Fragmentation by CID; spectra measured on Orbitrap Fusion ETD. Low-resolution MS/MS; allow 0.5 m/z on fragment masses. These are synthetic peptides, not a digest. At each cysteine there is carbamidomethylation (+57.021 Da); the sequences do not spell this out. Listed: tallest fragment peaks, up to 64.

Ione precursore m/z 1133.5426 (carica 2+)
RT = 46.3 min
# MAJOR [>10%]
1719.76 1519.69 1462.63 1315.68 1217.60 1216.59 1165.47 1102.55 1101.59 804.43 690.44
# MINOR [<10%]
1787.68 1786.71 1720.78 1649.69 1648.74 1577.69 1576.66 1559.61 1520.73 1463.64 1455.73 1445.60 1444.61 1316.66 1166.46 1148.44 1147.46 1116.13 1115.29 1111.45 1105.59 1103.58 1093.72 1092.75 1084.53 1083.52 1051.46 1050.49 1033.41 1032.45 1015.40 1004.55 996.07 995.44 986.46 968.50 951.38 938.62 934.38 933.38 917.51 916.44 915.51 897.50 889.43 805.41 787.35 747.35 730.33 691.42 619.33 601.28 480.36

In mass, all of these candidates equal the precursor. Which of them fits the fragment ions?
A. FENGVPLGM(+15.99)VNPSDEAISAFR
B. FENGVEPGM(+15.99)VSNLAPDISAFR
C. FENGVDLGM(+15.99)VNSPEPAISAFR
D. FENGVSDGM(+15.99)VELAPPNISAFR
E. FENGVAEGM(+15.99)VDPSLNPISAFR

Answer: E (FENGVAEGM(+15.99)VDPSLNPISAFR).

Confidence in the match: 99%
Assigned peaks:
1101.59	y10
1216.59	y11
1165.47	b11
1102.55	y10 M+1
690.44	y6
804.43	y7 or b8
1519.69	y14
1719.76	y16
1315.68	y12
1217.60	y11 M+1
1462.63	b14 or y13
1576.66	b15
1648.74	y15
1050.49	b10
1520.73	y14 M+1
1166.46	b11 M+1
1033.41	b10-NH3
1720.78	y16 M+1
480.36	y4
1577.69	b15 M+1
691.42	y6 M+1
1649.69	y15 M+1
917.51	y8
1032.45	b10-H2O
1148.44	b11-NH3
995.44	y19++
1559.61	b15-NH3
951.38	b9
1316.66	y12 M+1
934.38	b9-NH3
1786.71	b17
1147.46	b11-H2O
1051.46	b10 M+1
1084.53	y10-NH3
730.33	b7-NH3
747.35	b7
938.62	y18++
601.28	b6-NH3
1083.52	y10-H2O
933.38	b9-H2O
1004.55	y9
1787.68	b17 M+1